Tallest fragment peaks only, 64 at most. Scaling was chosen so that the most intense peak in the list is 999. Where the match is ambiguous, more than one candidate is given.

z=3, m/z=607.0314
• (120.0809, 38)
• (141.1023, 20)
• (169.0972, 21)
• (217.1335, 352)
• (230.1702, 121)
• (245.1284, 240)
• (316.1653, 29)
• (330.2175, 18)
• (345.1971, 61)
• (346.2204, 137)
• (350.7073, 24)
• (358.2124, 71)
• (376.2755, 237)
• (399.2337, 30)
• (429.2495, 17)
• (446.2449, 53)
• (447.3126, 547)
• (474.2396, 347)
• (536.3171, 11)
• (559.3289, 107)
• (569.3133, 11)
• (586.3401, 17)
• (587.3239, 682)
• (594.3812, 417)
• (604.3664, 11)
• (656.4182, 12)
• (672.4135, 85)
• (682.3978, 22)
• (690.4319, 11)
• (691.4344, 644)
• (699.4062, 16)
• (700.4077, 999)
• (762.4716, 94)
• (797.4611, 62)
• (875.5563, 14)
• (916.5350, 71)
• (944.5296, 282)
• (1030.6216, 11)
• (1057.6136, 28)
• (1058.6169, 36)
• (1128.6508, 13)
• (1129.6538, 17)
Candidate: [TMT6plex]-DEIIPFLAPFAK[TMT6plex] (0.99)
Elemental formula: C83[13C]8H141N15[15N]2O21
Monoisotopic mass: 1818.0697 Da
Precursor error: +1.5 ppm
Share of listed intensity explained: 97%
Bonds covered: 11 of 11
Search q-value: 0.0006
Protein match: Kazachoc, isoform G (kcc, A0A0B4LGD3)
Protein positions: 496-507
Measured neutral mass: 1818.072 Da
Fragment ions: {"376.2755": "y1+", "447.3126": "y2+", "594.3812": "y3+", "691.4344": "y4+", "346.2204": "y4++", "762.4716": "y5+", "875.5563": "y6+", "345.1971": "b1+", "474.2396": "b2+", "587.3239": "b3+", "700.4077": "b4+", "797.4611": "b5+", "944.5296": "b6+", "1057.6136": "b7+", "1128.6508": "b8+", "569.3133": "b3-H2O+", "682.3978": "b4-H2O+", "446.2449": "a2+", "559.3289": "a3+", "672.4135": "a4+", "916.5350": "a6+", "141.1023": "internal AP-CO", "169.0972": "internal AP", "217.1335": "internal PF-CO", "245.1284": "internal PF", "316.1653": "internal APF", "358.2124": "internal IPF", "429.2495": "internal PFLA", "120.0809": "F immonium", "230.1702": "whole tag", "1058.6169": "b7+ iso1", "1129.6538": "b8+ iso1"}

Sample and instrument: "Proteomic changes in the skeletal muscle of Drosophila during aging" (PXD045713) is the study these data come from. The material is from Drosophila melanogaster. Proteolytic enzyme: trypsin. Fragmentation was carried out by HCD, with Orbitrap Fusion as the instrument.